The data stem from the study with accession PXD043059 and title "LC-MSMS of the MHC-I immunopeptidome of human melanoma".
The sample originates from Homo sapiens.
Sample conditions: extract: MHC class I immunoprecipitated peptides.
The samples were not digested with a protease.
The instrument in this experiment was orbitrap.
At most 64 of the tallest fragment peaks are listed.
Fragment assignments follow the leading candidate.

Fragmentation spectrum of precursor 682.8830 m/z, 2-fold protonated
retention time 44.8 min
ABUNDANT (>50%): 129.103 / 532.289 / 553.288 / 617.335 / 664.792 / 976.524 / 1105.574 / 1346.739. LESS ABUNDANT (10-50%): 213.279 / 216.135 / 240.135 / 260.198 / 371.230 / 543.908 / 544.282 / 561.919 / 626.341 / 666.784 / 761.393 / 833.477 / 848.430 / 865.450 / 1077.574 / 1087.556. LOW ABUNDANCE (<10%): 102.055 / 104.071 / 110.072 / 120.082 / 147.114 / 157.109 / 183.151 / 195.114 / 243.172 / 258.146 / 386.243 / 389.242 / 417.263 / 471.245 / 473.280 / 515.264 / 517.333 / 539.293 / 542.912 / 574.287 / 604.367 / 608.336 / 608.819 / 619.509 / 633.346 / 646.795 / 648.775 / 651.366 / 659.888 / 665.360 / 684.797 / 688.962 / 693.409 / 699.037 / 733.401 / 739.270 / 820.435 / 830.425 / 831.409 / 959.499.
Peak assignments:
  260.198 y(2)
  389.242 y(3)
  517.333 y(4)
  604.367 y(5)
  833.477 y(7)
  417.263 b(3)
  532.289 b(4)
  761.393 b(6)
  848.430 b(7)
  976.524 b(8)
  1105.574 b(9)
  553.288 b(9)^2+
  617.335 b(10)^2+
  243.172 y(2)-NH3
  371.230 y(3)-H2O
  515.264 b(4)-NH3
  830.425 b(7)-H2O
  831.409 b(7)-NH3
  959.499 b(8)-NH3
  1087.556 b(9)-H2O
  544.282 b(9)-H2O^2+
  608.336 b(10)-H2O^2+
  608.819 b(10)-NH3^2+
  733.401 a(6)
  820.435 a(7)
  1077.574 a(9)
  216.135 int. SK
  240.135 int. KE-H2O
  258.146 int. KE
  386.243 int. KEK
  102.055 E immonium
  120.082 F immonium
Candidate: RLFDTQSKEKL
ID confidence: 99%
PTMs: none
Calculated mass: 1363.7460 Da
Error: +4.0 ppm
Intensity explained: 59%
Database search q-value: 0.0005
Protein: WD repeat domain phosphoinositide-interacting protein 4 (WDR45, Q9Y484)
Position in protein: 218-228
Protein's organism: Homo sapiens
Precursor neutral mass: 1363.751 Da
Order not shown by the fragments: R1-F3, T5-Q6